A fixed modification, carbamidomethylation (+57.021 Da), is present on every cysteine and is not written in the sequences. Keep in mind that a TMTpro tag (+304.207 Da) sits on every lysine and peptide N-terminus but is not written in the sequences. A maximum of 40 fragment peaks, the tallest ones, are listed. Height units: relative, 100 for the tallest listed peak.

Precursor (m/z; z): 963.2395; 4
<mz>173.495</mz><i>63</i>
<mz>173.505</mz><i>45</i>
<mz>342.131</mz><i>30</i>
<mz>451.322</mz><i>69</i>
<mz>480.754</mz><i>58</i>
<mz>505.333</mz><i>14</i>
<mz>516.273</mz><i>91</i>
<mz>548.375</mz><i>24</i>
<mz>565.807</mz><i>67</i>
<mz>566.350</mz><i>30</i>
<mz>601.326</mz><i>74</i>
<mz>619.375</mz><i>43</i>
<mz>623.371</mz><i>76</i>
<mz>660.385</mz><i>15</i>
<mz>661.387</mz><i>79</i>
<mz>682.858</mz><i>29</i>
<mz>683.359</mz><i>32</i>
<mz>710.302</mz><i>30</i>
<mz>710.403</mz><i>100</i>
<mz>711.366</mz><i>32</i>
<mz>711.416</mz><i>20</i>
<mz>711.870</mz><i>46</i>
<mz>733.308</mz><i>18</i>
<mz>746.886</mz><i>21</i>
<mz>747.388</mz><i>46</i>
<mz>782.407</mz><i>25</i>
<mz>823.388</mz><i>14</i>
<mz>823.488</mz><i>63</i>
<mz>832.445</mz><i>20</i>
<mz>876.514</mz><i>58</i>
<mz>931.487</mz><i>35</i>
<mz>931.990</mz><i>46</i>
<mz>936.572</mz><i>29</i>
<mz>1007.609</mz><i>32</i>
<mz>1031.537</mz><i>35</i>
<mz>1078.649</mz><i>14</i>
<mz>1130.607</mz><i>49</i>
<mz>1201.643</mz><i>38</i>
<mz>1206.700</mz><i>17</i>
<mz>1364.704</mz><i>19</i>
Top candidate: EVQPPSSPEDIPVYEEDWPTFLNPNVDK (toss-up)
Measured neutral mass: 3848.929 Da
Peak assignments: y1 = 451.322, a2 = 505.333, y2 = 566.350, b3 = 661.387, y5 = 876.514

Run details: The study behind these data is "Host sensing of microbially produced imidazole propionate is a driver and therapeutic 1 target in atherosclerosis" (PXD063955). Species: Mus musculus. Enzymatic digestion was performed using trypsin. Acquired on Orbitrap Fusion with HCD.